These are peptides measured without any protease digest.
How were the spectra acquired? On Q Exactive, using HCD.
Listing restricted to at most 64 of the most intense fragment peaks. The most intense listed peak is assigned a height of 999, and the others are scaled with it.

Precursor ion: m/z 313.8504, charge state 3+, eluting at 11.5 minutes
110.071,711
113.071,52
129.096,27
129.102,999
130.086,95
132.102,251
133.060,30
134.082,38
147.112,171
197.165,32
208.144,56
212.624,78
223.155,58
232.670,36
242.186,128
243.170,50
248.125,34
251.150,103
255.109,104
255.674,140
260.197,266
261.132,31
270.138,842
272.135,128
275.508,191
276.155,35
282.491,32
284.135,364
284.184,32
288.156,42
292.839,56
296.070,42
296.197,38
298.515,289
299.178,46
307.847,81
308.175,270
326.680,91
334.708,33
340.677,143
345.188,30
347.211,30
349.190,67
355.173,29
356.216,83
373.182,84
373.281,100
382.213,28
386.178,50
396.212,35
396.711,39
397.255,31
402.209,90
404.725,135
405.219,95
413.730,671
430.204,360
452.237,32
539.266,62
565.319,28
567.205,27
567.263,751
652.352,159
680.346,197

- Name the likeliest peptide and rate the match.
  DRTGHIKL [0.99]

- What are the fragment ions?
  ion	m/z
imm. H	110.071
y1	132.102
int HI-CO	223.155
y2-H2O	242.186
y2-NH3	243.170
int HI	251.150
b2-NH3	255.109
y4²⁺	255.674
y2	260.197
b2	272.135
y7³⁺	275.508
b5²⁺	284.135
y5²⁺	284.184
precursor-H2O³⁺	307.847
precursor-NH3³⁺	308.175
y6²⁺	334.708
b6²⁺	340.677
a3	345.188
b3-H2O	355.173
b3	373.182
y3	373.281
b7-NH3²⁺	396.212
a4	402.209
b7²⁺	404.725
b4	430.204
int RTGH	452.237
a5	539.266
b5	567.263
a6	652.352
b6	680.346